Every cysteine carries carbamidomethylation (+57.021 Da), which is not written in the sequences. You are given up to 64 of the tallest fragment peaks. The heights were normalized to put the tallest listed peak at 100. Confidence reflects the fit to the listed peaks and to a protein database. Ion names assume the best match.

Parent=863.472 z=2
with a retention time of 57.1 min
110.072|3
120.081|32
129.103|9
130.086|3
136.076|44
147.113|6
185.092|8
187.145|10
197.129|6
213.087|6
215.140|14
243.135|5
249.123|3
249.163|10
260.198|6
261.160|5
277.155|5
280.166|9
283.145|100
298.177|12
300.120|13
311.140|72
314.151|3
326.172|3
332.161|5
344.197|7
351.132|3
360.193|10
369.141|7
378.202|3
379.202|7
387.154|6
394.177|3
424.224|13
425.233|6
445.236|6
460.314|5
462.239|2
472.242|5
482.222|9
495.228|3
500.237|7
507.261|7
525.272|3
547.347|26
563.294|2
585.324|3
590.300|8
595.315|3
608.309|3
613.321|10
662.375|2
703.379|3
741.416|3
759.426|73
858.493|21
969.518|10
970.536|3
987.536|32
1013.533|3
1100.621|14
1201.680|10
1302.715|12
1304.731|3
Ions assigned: 147.113: y1 | 260.198: y2 | 460.314: y4 | 547.347: y5 | 662.375: y6 | 759.426: y7 | 858.493: y8 | 987.536: y9 | 1100.621: y10 | 1201.680: y11 | 1302.715: y12 | 311.140: b2 | 424.224: b3 | 525.272: b4 | 129.103: y1-H2O | 130.086: y1-NH3 | 741.416: y7-H2O | 507.261: b4-H2O | 608.309: b5-H2O | 283.145: a2 | 185.092: internal PD-CO | 187.145: internal IT-CO | 197.129: internal VP | 213.087: internal PD | 215.140: internal IT | 243.135: internal IE | 277.155: internal YI | 300.120: internal PDS | 326.172: internal EVP | 360.193: internal YIT-H2O | 378.202: internal YIT | 387.154: internal PDSS | 500.237: internal PDSSI | 613.321: internal PDSSIL | 120.081: imm. F | 136.076: imm. Y
Best candidate: FYITTIEVPDSSILK
Chance of being right: 0.99
Share of listed intensity explained: 81% | Bonds covered: 12 of 14 | Source protein: DENN domain-containing protein 10 (DENND10, Q8TCE6) | Residues whose order the peaks leave open: F1-Y2, S12-I13

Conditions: In terms of species, the sample is from Homo sapiens. The fragmentation method was HCD.